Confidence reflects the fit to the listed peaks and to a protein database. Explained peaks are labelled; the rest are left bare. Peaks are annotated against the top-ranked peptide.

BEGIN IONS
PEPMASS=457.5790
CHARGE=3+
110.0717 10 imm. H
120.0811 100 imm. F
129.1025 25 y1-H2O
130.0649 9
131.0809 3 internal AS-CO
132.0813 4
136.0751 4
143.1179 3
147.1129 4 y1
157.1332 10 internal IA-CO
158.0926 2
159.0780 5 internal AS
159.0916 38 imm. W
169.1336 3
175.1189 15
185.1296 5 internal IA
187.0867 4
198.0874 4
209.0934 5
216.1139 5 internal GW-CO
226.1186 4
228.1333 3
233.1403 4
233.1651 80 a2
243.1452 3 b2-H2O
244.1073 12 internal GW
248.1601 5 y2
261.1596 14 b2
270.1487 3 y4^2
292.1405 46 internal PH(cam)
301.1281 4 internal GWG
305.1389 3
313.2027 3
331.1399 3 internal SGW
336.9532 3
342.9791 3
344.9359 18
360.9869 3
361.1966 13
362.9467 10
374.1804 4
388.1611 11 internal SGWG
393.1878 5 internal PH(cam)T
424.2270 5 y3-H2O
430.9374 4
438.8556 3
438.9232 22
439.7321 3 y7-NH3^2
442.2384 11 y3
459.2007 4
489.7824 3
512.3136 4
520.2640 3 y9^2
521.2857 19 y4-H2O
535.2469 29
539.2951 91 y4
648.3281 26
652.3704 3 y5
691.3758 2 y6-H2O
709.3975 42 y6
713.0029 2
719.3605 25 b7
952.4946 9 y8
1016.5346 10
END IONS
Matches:
  FIASGWGIPH(cam)TK: 90%
PTMs: carbamidomethylation on H10; Molecular formula: C65H95N17O16; Theoretical neutral mass: 1369.7143 Da; Error: +0.7 ppm; Explained intensity: 72%; Protein: NmrA-like domain-containing protein (BJF96_g10301, A0AA44W7I1); Neutral mass: 1369.715 Da

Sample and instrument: The sample is from Verticillium dahliae JR2. Sample conditions: strain: JR2; material: mycelium; medium: simulated xylem medium; time: 2 days; extract: GFP pull-down eluate. Cleavage enzyme: trypsin. The experiment used Q Exactive HF as its mass spectrometer. These are deconvoluted peaks, so an ion of higher charge, the precursor included, can appear at its 1+ m/z.